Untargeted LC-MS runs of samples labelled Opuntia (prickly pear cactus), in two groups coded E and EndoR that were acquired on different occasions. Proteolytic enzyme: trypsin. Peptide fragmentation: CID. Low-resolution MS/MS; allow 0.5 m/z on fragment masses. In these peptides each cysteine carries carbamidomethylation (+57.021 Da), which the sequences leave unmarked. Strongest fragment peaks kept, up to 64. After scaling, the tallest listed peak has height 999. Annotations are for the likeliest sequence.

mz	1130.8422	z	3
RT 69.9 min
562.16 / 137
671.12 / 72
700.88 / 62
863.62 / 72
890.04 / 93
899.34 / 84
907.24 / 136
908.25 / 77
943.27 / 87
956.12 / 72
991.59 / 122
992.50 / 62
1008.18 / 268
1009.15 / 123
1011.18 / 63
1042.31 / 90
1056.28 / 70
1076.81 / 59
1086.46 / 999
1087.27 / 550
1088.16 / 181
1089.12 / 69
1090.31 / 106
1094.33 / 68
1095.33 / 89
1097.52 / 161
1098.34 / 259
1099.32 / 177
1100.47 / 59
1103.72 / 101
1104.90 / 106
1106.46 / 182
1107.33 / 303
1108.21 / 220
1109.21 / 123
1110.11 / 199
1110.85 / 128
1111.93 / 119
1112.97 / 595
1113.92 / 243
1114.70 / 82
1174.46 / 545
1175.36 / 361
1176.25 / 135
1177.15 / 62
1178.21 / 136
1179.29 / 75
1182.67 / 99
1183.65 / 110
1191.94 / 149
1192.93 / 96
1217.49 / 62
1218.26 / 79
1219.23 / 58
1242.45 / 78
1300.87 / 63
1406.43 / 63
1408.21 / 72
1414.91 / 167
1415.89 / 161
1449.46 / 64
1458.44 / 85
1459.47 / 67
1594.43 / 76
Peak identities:
562.16 y5
907.24 y8 +DMV
1008.18 y9 +T
1107.33 y10 +V
1594.43 y15
1056.28 y21(2+)
956.12 b8
863.62 b15(2+)
991.59 b18(2+) +AAD
1042.31 b19(2+) +T
1191.94 b22(2+) +EAV
1242.45 b23(2+) +T
1414.91 b26(2+) +DMV
1458.44 b27(2+) +S
1090.31 y10-NH3
1449.46 b27-H2O(2+)
908.25 y8+i
1009.15 y9+i
1108.21 y10+i
Assignment: IHYM(ox)APNIYCCGAGTAADTEAVTDMVSSQLK (prob. 0.90)
PTMs: oxidation on M4
Elemental formula: C142H224N38O50S4
Calculated mass: 3389.5036 Da
Explained intensity: 25%
Bond coverage: 11 of 30
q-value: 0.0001